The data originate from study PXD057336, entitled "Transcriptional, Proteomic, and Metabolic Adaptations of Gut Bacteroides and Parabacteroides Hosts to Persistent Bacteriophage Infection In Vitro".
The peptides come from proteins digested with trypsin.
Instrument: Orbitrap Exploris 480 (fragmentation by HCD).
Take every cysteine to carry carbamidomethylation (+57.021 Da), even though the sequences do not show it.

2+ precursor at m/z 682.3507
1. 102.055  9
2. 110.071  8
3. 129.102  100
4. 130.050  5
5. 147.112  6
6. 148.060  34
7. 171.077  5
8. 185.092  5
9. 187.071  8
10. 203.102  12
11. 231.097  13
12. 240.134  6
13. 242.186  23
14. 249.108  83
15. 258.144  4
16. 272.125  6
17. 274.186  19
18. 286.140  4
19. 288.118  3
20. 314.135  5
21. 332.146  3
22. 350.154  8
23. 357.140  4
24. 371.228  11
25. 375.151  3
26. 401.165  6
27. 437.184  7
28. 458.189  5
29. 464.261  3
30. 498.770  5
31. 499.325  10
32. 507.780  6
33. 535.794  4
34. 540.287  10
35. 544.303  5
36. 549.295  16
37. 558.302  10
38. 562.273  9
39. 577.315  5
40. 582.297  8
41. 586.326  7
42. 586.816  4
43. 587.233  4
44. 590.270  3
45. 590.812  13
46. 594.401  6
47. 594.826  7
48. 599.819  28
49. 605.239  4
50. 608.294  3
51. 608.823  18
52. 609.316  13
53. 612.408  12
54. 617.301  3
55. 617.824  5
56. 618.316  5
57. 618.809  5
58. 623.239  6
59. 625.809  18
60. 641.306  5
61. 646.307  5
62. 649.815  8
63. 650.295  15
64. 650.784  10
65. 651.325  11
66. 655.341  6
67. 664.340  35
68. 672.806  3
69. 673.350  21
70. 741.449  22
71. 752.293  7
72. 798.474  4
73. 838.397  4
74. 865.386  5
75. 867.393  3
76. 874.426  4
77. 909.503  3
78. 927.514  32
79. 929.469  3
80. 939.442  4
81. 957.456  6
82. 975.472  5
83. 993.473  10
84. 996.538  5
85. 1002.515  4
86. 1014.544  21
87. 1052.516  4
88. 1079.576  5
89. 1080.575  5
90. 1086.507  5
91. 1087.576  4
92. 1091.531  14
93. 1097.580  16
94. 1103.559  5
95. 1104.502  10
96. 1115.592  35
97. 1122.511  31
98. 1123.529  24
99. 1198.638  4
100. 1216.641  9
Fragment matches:
102.055 → E immonium
130.050 → y1-18
148.060 → y1
185.092 → internal TT-18
187.071 → internal EG
203.102 → internal TT
231.097 → y2-18
240.134 → internal KE-18
242.186 → b2
249.108 → y2
258.144 → internal KE
332.146 → y3-18
350.154 → y3
371.228 → b3
375.151 → internal GEST
437.184 → y4
464.261 → b8(2+)
498.770 → b9-18(2+)
499.325 → b4
507.780 → b9(2+)
549.295 → b10-18(2+)
558.302 → b10(2+)
594.401 → b5-18
599.819 → b11-18(2+)
605.239 → y6-18
608.823 → b11(2+)
612.408 → b5
617.301 → y11-17(2+)
625.809 → y11(2+)
673.350 → prec-18(2+)
741.449 → b6
752.293 → y7
798.474 → b7
865.386 → y8
909.503 → b8-18
927.514 → b8
993.473 → y9
996.538 → b9-18
1014.544 → b9
1097.580 → b10-18
1104.502 → y10-18
1115.592 → b10
1122.511 → y10
1198.638 → b11-18
1216.641 → b11
Top hit: LKEKLEGESTTE
Reliability: very high
Next best: none
PTMs: none; Molecular formula: C57H98N14O24; Precursor error: -0.7 ppm; Matched intensity: 56%; Cleavages seen: 11 of 11; Measured neutral mass: 1362.687 Da; Residues the ladder does not order: none